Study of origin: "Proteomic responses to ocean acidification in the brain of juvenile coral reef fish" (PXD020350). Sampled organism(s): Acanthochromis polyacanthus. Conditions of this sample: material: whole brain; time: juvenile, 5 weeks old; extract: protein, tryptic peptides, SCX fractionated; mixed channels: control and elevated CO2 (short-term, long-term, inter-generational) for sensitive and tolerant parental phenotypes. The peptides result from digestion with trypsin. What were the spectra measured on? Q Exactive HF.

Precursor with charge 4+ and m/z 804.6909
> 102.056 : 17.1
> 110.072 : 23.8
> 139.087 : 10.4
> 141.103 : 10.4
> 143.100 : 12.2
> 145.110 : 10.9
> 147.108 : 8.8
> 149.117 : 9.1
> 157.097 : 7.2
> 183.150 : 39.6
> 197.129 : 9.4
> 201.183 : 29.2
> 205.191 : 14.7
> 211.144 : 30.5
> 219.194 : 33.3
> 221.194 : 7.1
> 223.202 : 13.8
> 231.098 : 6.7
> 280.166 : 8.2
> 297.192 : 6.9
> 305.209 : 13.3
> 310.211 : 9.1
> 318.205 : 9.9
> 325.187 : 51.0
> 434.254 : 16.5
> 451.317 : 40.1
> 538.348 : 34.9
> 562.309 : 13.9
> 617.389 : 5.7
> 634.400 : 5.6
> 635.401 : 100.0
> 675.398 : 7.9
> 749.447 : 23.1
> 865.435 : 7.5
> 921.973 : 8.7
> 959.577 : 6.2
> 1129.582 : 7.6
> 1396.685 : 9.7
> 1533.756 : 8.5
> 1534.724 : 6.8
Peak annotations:
* 635.401 = y3
* 325.187 = int(PLN)
* 451.317 = y1
* 183.150 = int(PL-28)
* 538.348 = y2
* 211.144 = int(PL)
* 110.072 = Imm-H
* 749.447 = y4
* 102.056 = Imm-E
* 434.254 = b1
* 562.309 = b2
* 305.209 = cleaved tag
* 318.205 = y3^2
* 1396.685 = b9
* 197.129 = int(PV)
* 310.211 = int(PVL)
* 921.973 = b13^2
* 1533.756 = b10
* 675.398 = b3
* 865.435 = b12^2
* 231.098 = int(TE)
* 959.577 = y6
* 617.389 = y3-18
Sequence: [+304.2054]-EQLQTFSEEHPVLLTEAPLNPSK[+304.2054] 99%
Mods: an iTRAQ 8-plex tag on the N-terminus and an iTRAQ 8-plex tag on K23; Molecular formula: C130[13C]14H231N35[15N]2O45; Precursor mass error: +0.3 ppm; Share of listed intensity explained: 71%; Cleavages seen: 12 of 22; Observed mass: 3214.734 Da